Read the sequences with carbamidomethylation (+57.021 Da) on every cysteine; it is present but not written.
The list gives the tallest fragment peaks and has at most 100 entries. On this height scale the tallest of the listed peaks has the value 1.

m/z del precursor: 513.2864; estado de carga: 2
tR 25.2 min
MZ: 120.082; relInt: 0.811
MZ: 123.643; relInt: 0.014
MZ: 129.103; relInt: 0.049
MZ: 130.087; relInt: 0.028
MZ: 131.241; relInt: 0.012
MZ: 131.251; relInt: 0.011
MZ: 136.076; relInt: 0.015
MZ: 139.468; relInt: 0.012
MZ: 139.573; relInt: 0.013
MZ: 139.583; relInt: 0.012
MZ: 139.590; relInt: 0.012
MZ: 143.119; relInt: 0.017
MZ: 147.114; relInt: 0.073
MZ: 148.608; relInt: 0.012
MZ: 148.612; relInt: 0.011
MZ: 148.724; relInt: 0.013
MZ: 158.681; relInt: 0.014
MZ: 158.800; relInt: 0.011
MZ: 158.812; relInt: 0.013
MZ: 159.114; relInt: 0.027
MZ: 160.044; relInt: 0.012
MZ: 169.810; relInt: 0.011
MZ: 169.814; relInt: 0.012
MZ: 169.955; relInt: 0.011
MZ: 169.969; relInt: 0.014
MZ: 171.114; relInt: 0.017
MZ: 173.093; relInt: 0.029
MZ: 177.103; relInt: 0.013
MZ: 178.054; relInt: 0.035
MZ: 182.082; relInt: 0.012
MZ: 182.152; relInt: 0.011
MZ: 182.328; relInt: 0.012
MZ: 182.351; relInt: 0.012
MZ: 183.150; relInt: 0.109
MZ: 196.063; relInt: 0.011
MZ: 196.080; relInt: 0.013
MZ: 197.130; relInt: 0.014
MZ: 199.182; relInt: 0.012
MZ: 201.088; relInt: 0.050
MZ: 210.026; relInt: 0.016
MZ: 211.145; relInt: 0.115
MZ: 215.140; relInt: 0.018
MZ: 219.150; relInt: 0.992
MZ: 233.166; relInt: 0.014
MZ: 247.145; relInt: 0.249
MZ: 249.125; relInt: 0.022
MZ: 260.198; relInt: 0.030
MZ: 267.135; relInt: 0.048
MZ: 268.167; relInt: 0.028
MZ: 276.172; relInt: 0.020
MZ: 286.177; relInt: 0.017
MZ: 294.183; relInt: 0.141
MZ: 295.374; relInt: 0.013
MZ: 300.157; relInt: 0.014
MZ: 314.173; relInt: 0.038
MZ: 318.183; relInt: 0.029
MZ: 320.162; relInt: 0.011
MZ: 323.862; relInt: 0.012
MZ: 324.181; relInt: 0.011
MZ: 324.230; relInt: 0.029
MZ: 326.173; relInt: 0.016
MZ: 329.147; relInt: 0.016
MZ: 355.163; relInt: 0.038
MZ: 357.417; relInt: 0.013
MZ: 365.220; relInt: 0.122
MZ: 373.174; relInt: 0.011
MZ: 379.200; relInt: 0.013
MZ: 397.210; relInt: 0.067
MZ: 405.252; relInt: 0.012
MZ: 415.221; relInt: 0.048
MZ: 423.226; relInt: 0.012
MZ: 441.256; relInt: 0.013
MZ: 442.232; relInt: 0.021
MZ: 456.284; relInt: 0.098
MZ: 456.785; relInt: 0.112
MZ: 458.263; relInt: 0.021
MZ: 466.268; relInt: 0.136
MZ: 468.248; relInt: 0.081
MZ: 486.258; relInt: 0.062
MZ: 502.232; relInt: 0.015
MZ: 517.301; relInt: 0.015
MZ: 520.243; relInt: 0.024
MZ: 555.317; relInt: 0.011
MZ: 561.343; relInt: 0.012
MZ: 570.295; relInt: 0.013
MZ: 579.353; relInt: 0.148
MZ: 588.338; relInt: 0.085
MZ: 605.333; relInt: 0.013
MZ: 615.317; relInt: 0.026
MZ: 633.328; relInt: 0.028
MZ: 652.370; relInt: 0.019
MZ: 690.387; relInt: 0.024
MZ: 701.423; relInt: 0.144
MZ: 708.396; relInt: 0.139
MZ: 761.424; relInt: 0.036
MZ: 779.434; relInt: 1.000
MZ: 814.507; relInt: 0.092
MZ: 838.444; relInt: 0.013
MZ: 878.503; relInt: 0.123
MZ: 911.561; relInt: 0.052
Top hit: FVAELTAFK (firm, 99%)
Modified residues: none | Elemental formula: C50H76N10O13 | Explained intensity: 69% | Bond coverage: 8 of 8 | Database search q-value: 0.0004 | From protein: Prephenate dehydrogenase (PheA, Q1Q6R0) | Protein positions: 245-253 | Organism: Kuenenia stuttgartiensis | Neutral mass: 1024.558 Da | Order taken from the database: none
Explained peaks: y7 779.434, a2 219.150, imm(F) 120.082, b2 247.145, y5 579.353, y2 294.183, y6 708.396, y4 466.268, y8 878.503, y3 365.220, y1 147.114, int. AE 201.088, y1-H2O 129.103, int. AELT 415.221, int. AEL 314.173, y7-H2O 761.424, b3 318.183, int. TA 173.093, int. LTA-H2O 268.167, y1-NH3 130.087, y6-H2O 690.387, y2-H2O 276.172, int. LT 215.140, int. LTA 286.177, int. VA 171.114, int. VA-CO 143.119, int. VAE 300.157, int. LT-H2O 197.130, y5-H2O 561.343, int. TAF 320.162

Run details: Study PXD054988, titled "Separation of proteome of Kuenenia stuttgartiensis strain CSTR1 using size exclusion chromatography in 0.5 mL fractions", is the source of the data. Material from Candidatus Kuenenia stuttgartensis was analysed. Recorded for this sample: run type: fraction series; strain: CSTR1; material: cell extract; extract: size exclusion fraction F18 (0.5 mL); fraction: F18. Proteins were digested with trypsin. Recorded with HCD fragmentation (instrument: Orbitrap Fusion).